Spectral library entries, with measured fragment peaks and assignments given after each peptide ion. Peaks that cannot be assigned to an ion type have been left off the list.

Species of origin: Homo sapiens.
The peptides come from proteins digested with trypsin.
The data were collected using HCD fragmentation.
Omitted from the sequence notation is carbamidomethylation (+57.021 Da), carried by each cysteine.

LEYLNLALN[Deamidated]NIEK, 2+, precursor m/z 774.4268
129.104 85 y1-18
130.087 76 y1-17
136.077 418 imm(Y)
147.114 159 y1
200.141 74 int(LN-28)
201.125 326 int(LN[Deamidated]-28)
215.141 441 a2
228.136 138 int(LN)
229.120 180 int(LN[Deamidated])
230.079 51 int(N[Deamidated]N)
243.136 999 b2
249.162 215 int(YL-28)
258.147 129 y2-18
265.120 40 int(EY-28)
276.158 214 y2
277.158 150 int(YL)
293.115 70 int(EY)
299.173 87 int(NLA)
341.223 66 int(LNL)
343.165 89 int(LN[Deamidated]N)
357.180 45 int(NIE)
388.193 66 b3-18
389.242 94 y3
391.200 183 int(YLN)
406.200 612 b3
412.258 57 int(LNLA)
414.201 51 int(ALN[Deamidated]N)
486.262 50 y4-17
503.286 451 y4
520.242 39 int(EYLN)
600.303 40 y5-18
601.289 51 y5-17
615.316 55 b5-18
616.301 150 b5-17
618.315 667 y5
633.332 90 b5
713.388 39 y6-18
714.374 38 y6-17
729.390 41 b6-17
731.399 594 y6
746.409 113 b6
785.412 38 y7-17
800.426 49 b7-17
802.437 951 y7
817.452 47 b7
915.521 394 y8
1012.547 93 y9-17
1029.565 654 y9
1142.651 241 y10
1288.696 42 y11-17
1305.714 236 y11
Chance of being right: 0.98